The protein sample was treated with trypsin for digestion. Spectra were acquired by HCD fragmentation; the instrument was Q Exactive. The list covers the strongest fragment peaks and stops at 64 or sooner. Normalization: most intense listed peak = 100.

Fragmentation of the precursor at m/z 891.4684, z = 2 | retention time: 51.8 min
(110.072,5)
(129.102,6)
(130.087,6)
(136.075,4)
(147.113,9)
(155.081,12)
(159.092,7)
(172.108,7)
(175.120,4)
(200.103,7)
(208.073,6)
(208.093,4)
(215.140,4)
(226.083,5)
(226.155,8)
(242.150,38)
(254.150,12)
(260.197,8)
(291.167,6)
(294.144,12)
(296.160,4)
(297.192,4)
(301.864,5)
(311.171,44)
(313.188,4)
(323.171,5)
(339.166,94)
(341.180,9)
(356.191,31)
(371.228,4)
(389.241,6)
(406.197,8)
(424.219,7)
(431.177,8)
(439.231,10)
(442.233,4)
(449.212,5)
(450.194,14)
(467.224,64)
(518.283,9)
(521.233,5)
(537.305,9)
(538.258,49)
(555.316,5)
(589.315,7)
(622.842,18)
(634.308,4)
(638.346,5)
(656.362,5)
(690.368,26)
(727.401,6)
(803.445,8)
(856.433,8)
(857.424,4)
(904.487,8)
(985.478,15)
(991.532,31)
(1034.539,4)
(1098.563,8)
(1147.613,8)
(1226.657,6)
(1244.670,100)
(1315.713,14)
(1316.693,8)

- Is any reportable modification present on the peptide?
  Yes, the peptide carries cyclisation to pyroglutamate on the N-terminus.

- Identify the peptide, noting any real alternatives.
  {"[-17.0265]-QNLQAPGVSTITAEEIK": "99%"}

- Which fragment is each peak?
  129.102 -> y1-H2O | 130.087 -> y1-NH3 | 147.113 -> y1 | 155.081 -> internal-PG | 172.108 -> internal-QA-CO | 200.103 -> internal-QA | 208.073 -> b2-H2O | 215.140 -> internal-TI | 226.083 -> b2 | 242.150 -> internal-LQ | 254.150 -> internal-PGV | 260.197 -> y2 | 311.171 -> a3 | 313.188 -> internal-LQA | 339.166 -> b3 | 341.180 -> internal-PGVS | 356.191 -> internal-NLQ | 371.228 -> y3-H2O | 389.241 -> y3 | 431.177 -> internal-TAEE | 439.231 -> a4 | 449.212 -> b4-H2O | 450.194 -> b4-NH3 | 467.224 -> b4 | 518.283 -> y4 | 521.233 -> b5-NH3 | 538.258 -> b5 | 555.316 -> internal-PGVSTI | 589.315 -> y5 | 622.842 -> y12++ | 690.368 -> y6 | 803.445 -> y7 | 904.487 -> y8 | 991.532 -> y9 | 1147.613 -> y11 | 1226.657 -> y12-H2O | 1244.670 -> y12 | 1315.713 -> y13

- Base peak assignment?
  That's y12 at m/z 1244.670, in other words the last 12 residues (PGVSTITAEEIK), charge 1+.

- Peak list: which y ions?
  y1, y2, y3, y4, y5, y6, y7, y8, y9, y11, y12 and y13.

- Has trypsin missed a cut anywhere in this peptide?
  No, none.

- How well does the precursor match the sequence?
  Since the calculated m/z is 891.4676, the error works out to +0.9 ppm.